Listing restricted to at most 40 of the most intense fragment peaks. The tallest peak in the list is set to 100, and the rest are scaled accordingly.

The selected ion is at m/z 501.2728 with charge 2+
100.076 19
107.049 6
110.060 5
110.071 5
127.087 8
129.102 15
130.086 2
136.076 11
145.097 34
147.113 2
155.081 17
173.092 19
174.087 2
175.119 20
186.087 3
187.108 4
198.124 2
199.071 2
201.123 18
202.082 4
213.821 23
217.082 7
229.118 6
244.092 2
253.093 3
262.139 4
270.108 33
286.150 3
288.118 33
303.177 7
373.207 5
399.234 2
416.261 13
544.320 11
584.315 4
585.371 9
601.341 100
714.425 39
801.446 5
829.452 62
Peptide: ATDLGQIQR
ID confidence: 99%
Elemental formula: C41H72N14O15
Mass error: +0.9 ppm
Intensity explained: 76%
Cleavages seen: 7 of 8
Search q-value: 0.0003
Protein match: Slr1122 protein (slr1122, P72645)
Location: 201-209
Protein's organism: Synechocystis sp.
Observed mass: 1000.531 Da
Interpreted peaks: 601.341 = y5; 829.452 = y7; 714.425 = y6; 145.097 = a2; 270.108 = b3-H2O; 288.118 = b3; 175.119 = y1; 173.092 = b2; 201.123 = int. DL-CO; 155.081 = b2-H2O; 416.261 = y3; 544.320 = y4; 217.082 = int. TD; 303.177 = y2; 229.118 = int. DL; 584.315 = y5-NH3; 186.087 = int. GQ; 286.150 = y2-NH3; 199.071 = int. TD-H2O; 399.234 = y3-NH3

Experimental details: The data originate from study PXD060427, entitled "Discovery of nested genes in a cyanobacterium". Sample organism: Synechocystis sp. PCC 6803. The study combined ribosome profiling and deep proteomics to identify nested genes in the cyanobacterium Synechocystis sp. PCC 6803. FLAG-tagged proteins, including nested-gene products and their host-gene products, with sfGFP-FLAG as control, were expressed from a rhamnose-inducible plasmid and subjected to anti-FLAG co-immunoprecipitation in triplicate. High-density culture, rhamnose induction 24 h, bead lysis, DDM solubilisation, anti-FLAG M2 co-IP, FLAG peptide elution; Lys-C/trypsin digestion, StageTip cleanup; EASY-nLC 1200 C18 36 min gradient, Q Exactive HF DDA top7 HCD. Sample details: strain: PCC 6803 wild type; material: cells; genotype: wild type carrying rhamnose-inducible FLAG-tagged protein plasmid; medium: CD medium, high-density cultivation; time: 24 h after rhamnose induction; extract: anti-FLAG co-immunoprecipitation eluate. Digestion enzyme: trypsin. Data were collected on Q Exactive HF. The peak lists were processed by MaxQuant, which moves fragments of known charge to their 1+ m/z.